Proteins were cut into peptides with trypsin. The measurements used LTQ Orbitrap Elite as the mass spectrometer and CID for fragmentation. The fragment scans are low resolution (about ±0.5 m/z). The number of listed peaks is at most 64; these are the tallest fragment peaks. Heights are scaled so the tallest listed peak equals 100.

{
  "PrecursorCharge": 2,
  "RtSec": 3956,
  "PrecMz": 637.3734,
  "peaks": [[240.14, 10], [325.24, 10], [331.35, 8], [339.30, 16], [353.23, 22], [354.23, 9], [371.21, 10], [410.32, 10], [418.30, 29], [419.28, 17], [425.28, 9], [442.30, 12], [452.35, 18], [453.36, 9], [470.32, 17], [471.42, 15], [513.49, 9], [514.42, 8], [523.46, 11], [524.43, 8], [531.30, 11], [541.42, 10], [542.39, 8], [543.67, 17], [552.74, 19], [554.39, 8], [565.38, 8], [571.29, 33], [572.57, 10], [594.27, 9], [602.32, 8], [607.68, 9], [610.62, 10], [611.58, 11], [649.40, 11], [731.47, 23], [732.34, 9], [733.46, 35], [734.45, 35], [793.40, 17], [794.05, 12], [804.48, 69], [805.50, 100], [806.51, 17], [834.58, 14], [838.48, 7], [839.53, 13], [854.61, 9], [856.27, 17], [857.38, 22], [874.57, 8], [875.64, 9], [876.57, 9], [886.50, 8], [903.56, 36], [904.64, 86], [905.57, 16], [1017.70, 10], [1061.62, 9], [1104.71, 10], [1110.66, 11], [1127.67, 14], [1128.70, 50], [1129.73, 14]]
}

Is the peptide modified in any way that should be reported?
No, none to report.

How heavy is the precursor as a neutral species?
1272.732 Da [(m/z − 1.00728) × 2].

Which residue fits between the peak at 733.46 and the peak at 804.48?
The gap is 71.02, which matches alanine (A), residue mass 71.04.

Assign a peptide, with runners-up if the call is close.
* GLSIVADSLSAIK 99%

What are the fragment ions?
331.35 y(3) +AIK
418.30 y(4) +S
531.30 y(5) +L
733.46 y(7) +DS
804.48 y(8) +A
903.56 y(9) +V
371.21 b(4)
470.32 b(5) +V
541.42 b(6) +A
1127.67 b(12)
886.50 y(9)-NH3
240.14 b(3)-H2O
353.23 b(4)-H2O
452.35 b(5)-H2O
838.48 b(9)-H2O
442.30 a(5)

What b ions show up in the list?
b4, b5, b6 and b12.

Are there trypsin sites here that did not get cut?
It has none.